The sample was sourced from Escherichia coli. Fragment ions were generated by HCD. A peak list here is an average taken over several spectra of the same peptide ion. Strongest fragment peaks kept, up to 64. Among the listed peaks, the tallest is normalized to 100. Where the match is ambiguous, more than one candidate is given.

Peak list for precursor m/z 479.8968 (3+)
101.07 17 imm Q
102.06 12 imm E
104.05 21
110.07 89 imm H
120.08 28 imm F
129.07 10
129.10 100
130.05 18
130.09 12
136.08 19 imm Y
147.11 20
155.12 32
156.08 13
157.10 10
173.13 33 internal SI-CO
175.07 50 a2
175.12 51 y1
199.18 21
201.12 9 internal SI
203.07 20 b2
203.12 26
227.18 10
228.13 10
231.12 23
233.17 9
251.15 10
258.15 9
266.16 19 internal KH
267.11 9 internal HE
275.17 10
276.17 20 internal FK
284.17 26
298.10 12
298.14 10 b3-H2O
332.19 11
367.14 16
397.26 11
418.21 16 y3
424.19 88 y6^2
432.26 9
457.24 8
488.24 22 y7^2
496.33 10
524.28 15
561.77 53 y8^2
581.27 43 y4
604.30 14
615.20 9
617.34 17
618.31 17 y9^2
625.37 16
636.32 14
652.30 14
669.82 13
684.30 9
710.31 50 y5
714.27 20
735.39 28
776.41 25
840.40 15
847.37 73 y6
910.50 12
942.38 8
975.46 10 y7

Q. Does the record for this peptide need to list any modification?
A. Nope.

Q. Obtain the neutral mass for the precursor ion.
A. 1436.669 Da, where the mass equals 3 times (m/z − 1.00728).

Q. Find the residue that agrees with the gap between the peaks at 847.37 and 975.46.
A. The spacing of 128.09 matches lysine (K), whose residue mass is 128.09.

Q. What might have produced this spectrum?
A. DSIFKHEYQDR
Confidence: 99%
Next best: none close